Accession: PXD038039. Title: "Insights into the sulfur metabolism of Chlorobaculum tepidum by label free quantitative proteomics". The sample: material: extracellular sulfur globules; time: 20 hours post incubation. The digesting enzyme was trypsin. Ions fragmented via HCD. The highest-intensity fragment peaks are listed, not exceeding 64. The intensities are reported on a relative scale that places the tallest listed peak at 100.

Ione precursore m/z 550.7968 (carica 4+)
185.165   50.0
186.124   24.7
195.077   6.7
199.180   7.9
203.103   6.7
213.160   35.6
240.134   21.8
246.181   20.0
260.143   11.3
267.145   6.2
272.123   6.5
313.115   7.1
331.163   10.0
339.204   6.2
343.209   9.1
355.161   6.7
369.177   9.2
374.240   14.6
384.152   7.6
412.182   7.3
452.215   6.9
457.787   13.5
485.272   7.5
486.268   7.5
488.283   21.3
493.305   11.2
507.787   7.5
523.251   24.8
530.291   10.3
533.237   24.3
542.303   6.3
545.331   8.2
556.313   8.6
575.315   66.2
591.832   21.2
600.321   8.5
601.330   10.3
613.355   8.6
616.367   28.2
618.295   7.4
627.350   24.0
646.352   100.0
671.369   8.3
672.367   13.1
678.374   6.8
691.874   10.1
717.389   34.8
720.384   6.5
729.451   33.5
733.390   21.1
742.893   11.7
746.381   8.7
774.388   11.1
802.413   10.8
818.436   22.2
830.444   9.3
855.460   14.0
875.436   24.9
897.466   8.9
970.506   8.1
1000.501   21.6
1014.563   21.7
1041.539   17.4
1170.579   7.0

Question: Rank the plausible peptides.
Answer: LVMKDDKIAPAAETAASNGAVK
Conf.: secure, 99%

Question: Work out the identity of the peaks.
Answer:
  246.181 y2
  374.240 y4
  488.283 y5
  575.315 y6
  646.352 y7
  717.389 y8
  818.436 y9
  213.160 b2
  830.444 b7
  1014.563 b9
  507.787 b9^2
  556.313 b10^2
  591.832 b11^2
  627.350 b12^2
  691.874 b13^2
  1000.501 y11-H2O
  733.390 b14-H2O^2
  185.165 a2
  240.134 int(APA)
  260.143 int(MK)
  272.123 int(AAE)
  331.163 int(TAAS)
  369.177 int(PAAE)

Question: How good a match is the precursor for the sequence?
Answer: Calc. m/z 550.7965, error +0.5 ppm.